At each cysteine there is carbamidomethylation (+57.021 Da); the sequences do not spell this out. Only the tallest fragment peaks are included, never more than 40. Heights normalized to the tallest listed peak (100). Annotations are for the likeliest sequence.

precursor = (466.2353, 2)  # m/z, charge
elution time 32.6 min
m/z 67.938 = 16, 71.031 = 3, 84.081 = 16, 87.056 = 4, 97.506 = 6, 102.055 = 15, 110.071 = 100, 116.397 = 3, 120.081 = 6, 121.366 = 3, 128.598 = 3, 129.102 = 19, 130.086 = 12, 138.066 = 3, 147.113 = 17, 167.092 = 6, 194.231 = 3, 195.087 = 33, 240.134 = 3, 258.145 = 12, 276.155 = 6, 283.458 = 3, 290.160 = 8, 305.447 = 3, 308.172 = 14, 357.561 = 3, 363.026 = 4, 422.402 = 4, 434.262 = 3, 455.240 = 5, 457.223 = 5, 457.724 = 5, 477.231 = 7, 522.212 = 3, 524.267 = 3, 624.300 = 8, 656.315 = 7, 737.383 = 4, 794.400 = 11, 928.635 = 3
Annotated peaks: 84.08: K-17 immonium, 87.06: N immonium, 102.06: E immonium, 110.07: H immonium, 120.08: F immonium, 129.10: y1-18, 130.09: y1-17, 147.11: y1, 167.09: a2, 195.09: b2, 258.15: y2-18, 276.16: y2, 290.16: b3-18, 308.17: b3, 455.24: b4, 457.72: precursor-17^2+, 477.23: y4, 524.27: b5-18, 624.30: y5, 656.32: b6, 737.38: y6, 794.40: y7
First choice: HGIFSNEK, confident, 99%
Chemical formula: C41H62N12O13 | Precursor mass error: +0.1 ppm | Explained intensity: 81% | Bonds covered: 6 of 7 | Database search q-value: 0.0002 | Observed mass: 930.456 Da

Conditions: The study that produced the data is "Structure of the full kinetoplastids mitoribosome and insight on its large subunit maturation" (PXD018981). Species listed for the study: Leishmania tarentolae and Trypanosoma cruzi cruzi. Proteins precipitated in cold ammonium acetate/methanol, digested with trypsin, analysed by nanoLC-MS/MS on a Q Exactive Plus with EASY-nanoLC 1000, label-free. Peptides were generated by digestion with trypsin.